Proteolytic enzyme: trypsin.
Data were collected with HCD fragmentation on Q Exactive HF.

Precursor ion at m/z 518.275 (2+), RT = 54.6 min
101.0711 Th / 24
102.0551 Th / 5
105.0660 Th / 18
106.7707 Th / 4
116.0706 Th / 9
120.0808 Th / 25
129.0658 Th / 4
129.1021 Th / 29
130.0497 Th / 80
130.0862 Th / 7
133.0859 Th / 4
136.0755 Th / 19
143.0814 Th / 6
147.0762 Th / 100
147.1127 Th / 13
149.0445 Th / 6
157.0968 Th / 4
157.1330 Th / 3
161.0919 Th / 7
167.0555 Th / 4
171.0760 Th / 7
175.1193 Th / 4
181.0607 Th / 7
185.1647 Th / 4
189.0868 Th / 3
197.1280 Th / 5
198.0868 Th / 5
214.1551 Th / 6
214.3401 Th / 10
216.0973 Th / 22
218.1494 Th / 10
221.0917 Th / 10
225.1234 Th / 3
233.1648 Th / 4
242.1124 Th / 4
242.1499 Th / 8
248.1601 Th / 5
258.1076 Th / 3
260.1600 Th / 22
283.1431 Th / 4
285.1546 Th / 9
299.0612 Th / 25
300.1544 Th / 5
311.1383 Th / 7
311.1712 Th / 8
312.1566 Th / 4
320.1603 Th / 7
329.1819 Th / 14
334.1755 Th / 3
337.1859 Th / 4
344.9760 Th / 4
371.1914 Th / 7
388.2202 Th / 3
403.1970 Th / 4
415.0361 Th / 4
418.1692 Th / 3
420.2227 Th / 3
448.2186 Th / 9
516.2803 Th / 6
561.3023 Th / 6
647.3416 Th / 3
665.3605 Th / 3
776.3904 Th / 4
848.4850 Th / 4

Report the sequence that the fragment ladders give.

The precursor appears at m/z 518.275 with charge 2+; its neutral mass is 1034.535 Da.

For the y series, read from the C-terminus and start from water plus a proton (19.018):
y1 147.0762: +128.0584 = Q
y2 260.1600: +113.0838 = L/I
y3 388.2202: +128.0602 = Q
Step from the last y ion to MH+: 647.32 = unidentified residues

b series read N-terminus first; origin at a proton (1.007):
b2 221.0917: +220.0844 = perhaps G + Y (order unknown)
b3 320.1603: +99.0686 = V
b4 448.2186: +128.0583 = Q
b5 561.3023: +113.0837 = L/I
b7 776.3904: +215.0881 = perhaps N + T, or Q + S (order unknown)
Between the last b ion and the whole peptide (MH+ - H2O): 241.14 = perhaps L/I + Q (order unknown)

From b 561.3023, y 388.2202 and the neutral mass: 87.03 = S

What the steps support is (220.0844 Da)VQLSQLQ; they leave the rest open. Read L as L or I.

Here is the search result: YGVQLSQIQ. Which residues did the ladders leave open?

Gap 220.0844 -> YG (220.085)
The whole peptide comes to 1034.540 Da, against 1034.535 measured.

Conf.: 99%
Peak identities:
- 101.0711: immonium Q
- 129.0658: y(1)-H2O
- 129.1021: int. GV-CO
- 130.0497: y(1)-NH3
- 136.0755: immonium Y
- 147.0762: y(1)
- 157.0968: int. GV
- 198.0868: int. SQ-H2O
- 216.0973: int. SQ
- 221.0917: b(2)
- 242.1499: y(2)-H2O
- 260.1600: y(2)
- 285.1546: int. GVQ
- 311.1712: int. QLS-H2O
- 320.1603: b(3)
- 329.1819: int. QLS
- 371.1914: y(3)-NH3
- 388.2202: y(3)
- 420.2227: a(4)
- 448.2186: b(4)
- 561.3023: b(5)
- 776.3904: b(7)